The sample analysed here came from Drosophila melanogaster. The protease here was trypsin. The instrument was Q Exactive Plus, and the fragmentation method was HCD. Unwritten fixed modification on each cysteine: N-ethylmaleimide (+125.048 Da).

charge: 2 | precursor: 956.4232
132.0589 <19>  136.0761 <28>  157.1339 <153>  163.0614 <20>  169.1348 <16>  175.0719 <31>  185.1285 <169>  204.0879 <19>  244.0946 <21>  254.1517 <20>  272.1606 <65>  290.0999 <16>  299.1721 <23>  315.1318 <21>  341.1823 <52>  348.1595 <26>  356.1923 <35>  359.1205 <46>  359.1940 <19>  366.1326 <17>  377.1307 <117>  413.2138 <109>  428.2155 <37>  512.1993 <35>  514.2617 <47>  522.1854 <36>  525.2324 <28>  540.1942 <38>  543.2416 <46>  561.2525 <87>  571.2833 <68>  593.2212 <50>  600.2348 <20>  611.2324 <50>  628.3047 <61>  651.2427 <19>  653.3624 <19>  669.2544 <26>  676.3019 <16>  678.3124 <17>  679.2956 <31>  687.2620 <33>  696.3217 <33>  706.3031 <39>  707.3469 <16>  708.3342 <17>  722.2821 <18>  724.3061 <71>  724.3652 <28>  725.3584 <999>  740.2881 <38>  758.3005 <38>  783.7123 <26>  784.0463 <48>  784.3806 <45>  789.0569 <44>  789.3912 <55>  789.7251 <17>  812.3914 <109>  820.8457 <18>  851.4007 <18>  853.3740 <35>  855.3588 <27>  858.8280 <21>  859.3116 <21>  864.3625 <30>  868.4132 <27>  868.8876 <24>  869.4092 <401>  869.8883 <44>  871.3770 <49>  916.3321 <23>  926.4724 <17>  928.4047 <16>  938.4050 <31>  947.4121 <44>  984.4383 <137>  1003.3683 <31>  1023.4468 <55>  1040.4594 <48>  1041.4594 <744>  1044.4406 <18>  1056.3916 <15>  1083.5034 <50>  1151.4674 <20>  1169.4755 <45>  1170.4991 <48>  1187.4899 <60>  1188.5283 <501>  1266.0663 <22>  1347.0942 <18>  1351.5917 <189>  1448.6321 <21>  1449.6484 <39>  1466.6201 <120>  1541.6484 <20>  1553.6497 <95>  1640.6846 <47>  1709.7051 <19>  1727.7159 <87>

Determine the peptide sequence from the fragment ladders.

The neutral mass is 1910.832 Da for the 2+ precursor at m/z 956.4232.

y ladder from the C-terminus, baseline water + proton = 19.018:
y(n) 299.1721: +280.1543 = a stretch of undetermined residues
y(n) 356.1923: +57.0202 = G
y(n) 413.2138: +57.0215 = G
y(n) 514.2617: +101.0479 = T
y(n) 571.2833: +57.0216 = G
y(n) 628.3047: +57.0214 = G
y(n) 725.3584: +97.0537 = P
y(n) 812.3914: +87.0330 = S
y(n) 869.4092: +57.0178 = G
y(n) 984.4383: +115.0291 = D
y(n) 1041.4594: +57.0211 = G
y(n) 1188.5283: +147.0689 = F
y(n) 1351.5917: +163.0634 = Y
y(n) 1466.6201: +115.0284 = D
y(n) 1553.6497: +87.0296 = S
y(n) 1640.6846: +87.0349 = S
Step from the last y ion to MH+: 271.15 = a stretch of undetermined residues

b series from the N-terminal end, starting value H+ (1.007):
b2 185.1285: +184.1212 = a gap that could be A + L/I
b3 272.1606: +87.0321 = S
b4 359.1940: +87.0334 = S
b6 561.2525: +202.0585 = a gap that could be A + M, or D + S
b8 871.3770: +310.1245 = a gap that could be F + Y
b9 928.4047: +57.0277 = G
b(n) 1187.4899: +259.0852 = a gap that could be M + Q
b(n) 1727.7159: +540.2260 = a stretch of undetermined residues
Step from the final b ion to the whole peptide (MH+ - H2O): 166.11 = R(+10.01)

Joining the ladders at b 1727.7159 and y 299.1721: 114.04 = N

Combined: {184.1212}SSSDYFGDGSPGGTGGNR[+10.0083]. These steps give only the mass of each gap.

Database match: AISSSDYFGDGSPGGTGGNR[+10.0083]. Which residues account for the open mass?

184.1212 = AI (calculated 184.121)
Total: 1910.827 Da calculated, 1910.832 Da from the precursor.

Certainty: high
Matched peaks:
136.0761: imm Y
157.1339: a2
175.0719: internal SS
185.1285: b2
254.1517: b3-H2O
272.1606: b3
290.0999: internal SSD
299.1721: y2
341.1823: b4-H2O
356.1923: y3
359.1940: b4
366.1326: internal SDY
377.1307: internal SSSD
413.2138: y4
428.2155: b5-H2O
514.2617: y5
543.2416: b6-H2O
561.2525: b6
571.2833: y6
628.3047: y7
676.3019: y14++
706.3031: b7-H2O
707.3469: y8-H2O
708.3342: y8-NH3
725.3584: y8
812.3914: y9
820.8457: y17++
851.4007: y10-H2O
853.3740: b8-H2O
855.3588: y18-H2O++
864.3625: y18++
869.4092: y10
871.3770: b8
928.4047: b9
947.4121: precursor-H2O++
984.4383: y11
1023.4468: y12-H2O
1041.4594: y12
1169.4755: b12-H2O
1187.4899: b12
1188.5283: y13
1351.5917: y14
1466.6201: y15
1553.6497: y16
1640.6846: y17
1709.7051: b19-H2O
1727.7159: b19